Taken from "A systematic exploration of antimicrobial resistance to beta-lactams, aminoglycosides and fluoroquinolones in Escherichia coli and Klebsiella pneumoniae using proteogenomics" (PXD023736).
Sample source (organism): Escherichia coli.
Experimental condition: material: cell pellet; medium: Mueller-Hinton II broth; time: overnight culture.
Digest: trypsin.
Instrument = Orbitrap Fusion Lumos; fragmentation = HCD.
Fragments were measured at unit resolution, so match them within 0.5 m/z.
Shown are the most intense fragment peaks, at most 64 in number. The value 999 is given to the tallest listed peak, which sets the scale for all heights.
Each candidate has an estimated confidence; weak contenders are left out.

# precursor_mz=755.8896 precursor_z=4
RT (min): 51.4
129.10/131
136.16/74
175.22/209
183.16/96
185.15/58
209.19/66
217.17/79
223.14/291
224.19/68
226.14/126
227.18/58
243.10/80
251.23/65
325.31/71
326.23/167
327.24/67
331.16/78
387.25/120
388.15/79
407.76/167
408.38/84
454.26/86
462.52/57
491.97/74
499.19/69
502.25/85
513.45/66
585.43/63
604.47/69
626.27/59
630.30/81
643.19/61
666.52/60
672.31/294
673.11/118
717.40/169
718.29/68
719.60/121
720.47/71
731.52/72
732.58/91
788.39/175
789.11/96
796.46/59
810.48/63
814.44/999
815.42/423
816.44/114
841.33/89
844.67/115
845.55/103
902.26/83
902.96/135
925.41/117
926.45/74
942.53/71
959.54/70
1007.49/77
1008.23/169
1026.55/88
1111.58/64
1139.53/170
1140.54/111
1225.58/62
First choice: TDINQALNRLPQVEGTGGDVQPSQDLVR (confidence 0.99)
Molecular formula: C126H210N40O46
Calculated mass: 3019.5323 Da
Mass error: -1.0 ppm
Matched intensity: 45%
Bonds covered: 11 of 27
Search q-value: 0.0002
Source protein: Chaperone protein ClpB (clpB, P63285)
Position in protein: 62-89
Protein's organism: Escherichia coli
Observed mass: 3019.529 Da
Annotated peaks:
814.44: y7
815.42: y7+i
175.22: y1
788.39: b14-NH3^2 or b14-H2O^2
1139.53: b10 or y10-NH3
717.40: y6
407.76: y7^2
387.25: y3
925.41: y8-NH3
732.58: b13^2
1026.55: b9
502.25: y4
630.30: y5
217.17: b2
926.45: y8-NH3+i
942.53: y8
718.29: y6+i
1111.58: a10
643.19: b6
626.27: b6-NH3
796.46: y7-H2O